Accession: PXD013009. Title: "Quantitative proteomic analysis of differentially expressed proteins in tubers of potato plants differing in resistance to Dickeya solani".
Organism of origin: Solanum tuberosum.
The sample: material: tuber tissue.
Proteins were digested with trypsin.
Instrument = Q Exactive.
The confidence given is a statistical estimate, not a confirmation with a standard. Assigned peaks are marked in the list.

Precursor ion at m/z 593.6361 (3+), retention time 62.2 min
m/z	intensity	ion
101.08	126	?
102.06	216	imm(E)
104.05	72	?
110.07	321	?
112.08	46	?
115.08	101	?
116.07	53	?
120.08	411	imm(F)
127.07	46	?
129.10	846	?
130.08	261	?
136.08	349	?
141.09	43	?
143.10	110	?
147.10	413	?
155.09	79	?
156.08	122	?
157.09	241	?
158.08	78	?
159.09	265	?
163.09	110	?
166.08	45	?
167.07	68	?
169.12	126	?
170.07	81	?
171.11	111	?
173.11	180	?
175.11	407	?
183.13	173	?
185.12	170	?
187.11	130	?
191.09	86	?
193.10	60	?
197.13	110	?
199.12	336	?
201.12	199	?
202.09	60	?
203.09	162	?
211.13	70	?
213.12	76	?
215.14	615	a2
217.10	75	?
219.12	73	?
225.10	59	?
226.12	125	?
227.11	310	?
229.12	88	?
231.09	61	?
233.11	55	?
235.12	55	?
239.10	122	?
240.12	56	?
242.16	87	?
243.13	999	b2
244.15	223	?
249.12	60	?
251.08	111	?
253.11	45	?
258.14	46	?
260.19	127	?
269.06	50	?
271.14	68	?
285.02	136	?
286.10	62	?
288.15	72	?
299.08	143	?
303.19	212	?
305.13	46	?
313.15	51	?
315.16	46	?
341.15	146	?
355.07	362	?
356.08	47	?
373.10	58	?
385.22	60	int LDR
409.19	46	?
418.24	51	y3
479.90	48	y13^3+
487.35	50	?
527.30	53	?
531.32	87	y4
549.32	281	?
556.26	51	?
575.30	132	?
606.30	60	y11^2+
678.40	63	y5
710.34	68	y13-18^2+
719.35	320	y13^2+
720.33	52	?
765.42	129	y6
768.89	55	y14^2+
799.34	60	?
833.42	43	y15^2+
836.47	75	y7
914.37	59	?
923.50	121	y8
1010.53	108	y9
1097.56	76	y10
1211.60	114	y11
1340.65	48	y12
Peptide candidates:
- IEVPENSSSASFLDRK, probability 0.99
PTMs: none
Monoisotopic mass: 1777.8846 Da
Mass error: +1.0 ppm
Species: Solanum tuberosum
Order not shown by the fragments: D14-K16